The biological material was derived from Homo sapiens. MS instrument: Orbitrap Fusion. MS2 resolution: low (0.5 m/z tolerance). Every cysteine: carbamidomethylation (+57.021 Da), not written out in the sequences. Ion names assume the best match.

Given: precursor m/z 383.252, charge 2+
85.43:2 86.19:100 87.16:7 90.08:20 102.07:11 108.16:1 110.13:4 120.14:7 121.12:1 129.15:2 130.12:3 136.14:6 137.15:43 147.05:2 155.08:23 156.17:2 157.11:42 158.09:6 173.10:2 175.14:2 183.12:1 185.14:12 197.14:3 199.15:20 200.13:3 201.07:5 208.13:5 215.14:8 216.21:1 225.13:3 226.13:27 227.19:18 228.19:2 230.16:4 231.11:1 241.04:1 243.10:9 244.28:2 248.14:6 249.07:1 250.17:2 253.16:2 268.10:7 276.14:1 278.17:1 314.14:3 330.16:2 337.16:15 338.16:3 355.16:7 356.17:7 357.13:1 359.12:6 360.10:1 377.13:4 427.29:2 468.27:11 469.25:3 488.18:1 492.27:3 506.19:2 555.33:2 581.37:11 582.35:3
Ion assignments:
- y1, 155.08
- y2, 226.13
- y3, 355.16
- y4, 468.27
- y5, 581.37
- b2, 185.14
- y1-H2O, 137.15
- y2-H2O, 208.13
- y3-H2O, 337.16
- a2, 157.11
- imm L/I, 86.19
- y4 M+1, 469.25
- y5 M+1, 582.35
Best candidate: ALLLEAK(+8)
Confidence: confident
Lower-ranked matches: none in contention
Intensity explained: 58%; Bond coverage: 5 of 6; Neutral mass: 764.489 Da